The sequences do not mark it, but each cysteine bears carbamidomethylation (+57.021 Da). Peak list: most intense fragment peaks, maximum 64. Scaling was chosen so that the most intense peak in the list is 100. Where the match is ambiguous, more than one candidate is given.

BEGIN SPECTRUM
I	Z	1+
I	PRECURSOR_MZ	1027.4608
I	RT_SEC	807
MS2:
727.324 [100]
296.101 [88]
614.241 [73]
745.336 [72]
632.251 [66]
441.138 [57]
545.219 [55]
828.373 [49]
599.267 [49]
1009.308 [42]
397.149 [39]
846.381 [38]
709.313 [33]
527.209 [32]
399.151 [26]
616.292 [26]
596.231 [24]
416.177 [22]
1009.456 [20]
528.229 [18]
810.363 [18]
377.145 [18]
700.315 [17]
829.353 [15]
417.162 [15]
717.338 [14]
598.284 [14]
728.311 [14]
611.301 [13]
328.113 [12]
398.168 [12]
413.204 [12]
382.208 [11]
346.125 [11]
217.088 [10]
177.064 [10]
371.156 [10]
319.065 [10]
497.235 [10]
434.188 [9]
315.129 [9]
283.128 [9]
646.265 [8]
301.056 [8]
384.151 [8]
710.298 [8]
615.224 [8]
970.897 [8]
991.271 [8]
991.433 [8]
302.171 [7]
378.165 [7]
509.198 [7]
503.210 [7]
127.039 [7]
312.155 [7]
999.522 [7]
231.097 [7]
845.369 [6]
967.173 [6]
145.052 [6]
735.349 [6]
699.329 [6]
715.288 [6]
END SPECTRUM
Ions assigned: 231.097 = b_2; 283.128 = y_2; 302.171 = internal SIT; 315.129 = internal DAQ; 346.125 = b_3; 399.151 = b_4-H2O; 416.177 = internal TDAQ; 417.162 = b_4; 527.209 = b_5-H2O; 545.219 = b_5; 611.301 = y_5; 614.241 = b_6-H2O; 615.224 = b_6-NH3; 632.251 = b_6; 717.338 = a_7; 727.324 = b_7-H2O; 728.311 = b_7-NH3; 745.336 = b_7; 828.373 = b_8-H2O; 829.353 = b_8-NH3; 846.381 = b_8
Peptide: ETDAQSITY
Confidence: very strong
Close rivals: none close
Modifications: none | Monoisotopic mass: 1026.4506 Da | Mass error: +2.9 ppm | Cleavages seen: 7 of 8 | Organism: Homo sapiens | Precursor neutral mass: 1026.454 Da | Order not shown by the fragments: E1-T2

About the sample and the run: Sample: Homo sapiens. The sample: strain: A375; material: melanoma cells; genotype: wild type; extract: MHC class I immunopeptides (mild acid elution); method: Orbitrap Astral, data dependent acquisition. Protease treatment was omitted before the peptides were measured. Fragmentation used: HCD.